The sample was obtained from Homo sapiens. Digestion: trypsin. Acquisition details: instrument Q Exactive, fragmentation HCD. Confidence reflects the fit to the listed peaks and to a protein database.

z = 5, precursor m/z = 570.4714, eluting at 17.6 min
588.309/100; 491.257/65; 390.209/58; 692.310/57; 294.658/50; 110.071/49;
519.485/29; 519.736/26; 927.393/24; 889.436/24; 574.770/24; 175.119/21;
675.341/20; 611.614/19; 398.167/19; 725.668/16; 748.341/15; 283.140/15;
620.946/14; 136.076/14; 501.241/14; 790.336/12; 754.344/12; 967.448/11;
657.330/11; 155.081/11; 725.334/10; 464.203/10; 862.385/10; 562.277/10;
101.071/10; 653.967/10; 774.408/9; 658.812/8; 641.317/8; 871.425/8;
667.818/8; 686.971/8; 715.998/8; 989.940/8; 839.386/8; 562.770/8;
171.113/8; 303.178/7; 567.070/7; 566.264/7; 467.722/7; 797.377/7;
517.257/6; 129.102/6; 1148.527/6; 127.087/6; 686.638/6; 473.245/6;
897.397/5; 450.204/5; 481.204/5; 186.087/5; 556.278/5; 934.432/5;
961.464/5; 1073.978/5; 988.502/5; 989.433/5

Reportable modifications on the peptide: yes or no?
No, none to report.

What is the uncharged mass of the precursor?
The value is 2847.321 Da, the product of (m/z − 1.00728) and 5.

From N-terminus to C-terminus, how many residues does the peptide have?
A total of 26 residues.

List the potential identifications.
PGQDTYQHPPKDSSGQHVDVSPTSQR
Est. probability: 99%

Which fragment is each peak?
101.07: imm(Q), 110.07: imm(H), 127.09: a2, 136.08: imm(Y), 155.08: b2, 175.12: y1, 186.09: GQ internal, 283.14: b3, 294.66: y5^2, 303.18: y2, 390.21: y3, 398.17: b4, 464.20: b8^2, 473.25: y4-H2O, 481.20: b5-H2O, 491.26: y4, 567.07: precursor-NH3^5, 588.31: y5, 620.95: b17^3, 641.32: y18^3, 653.97: b18^3, 657.33: y6-H2O, 675.34: y6, 692.31: b19^3, 725.33: b20^3, 725.67: b20^3 13C, 754.34: b21^3, 774.41: y7, 790.34: b7, 862.39: b16^2, 871.43: y8-H2O, 889.44: y8, 927.39: b8, 961.46: y18^2, 988.50: y9

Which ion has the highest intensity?
The signal at m/z 588.309 is annotated y5: the last 5 residues (PTSQR), charge 1+.

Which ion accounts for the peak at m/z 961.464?
The m/z 961.464 peak is y18^2, meaning the last 18 residues (PPKDSSGQHVDVSPTSQR), charge 2+.

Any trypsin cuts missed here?
1 missed, following K11.

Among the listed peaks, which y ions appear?
y1, y2, y3, y4, y5, y6, y7, y8, y9 and y18.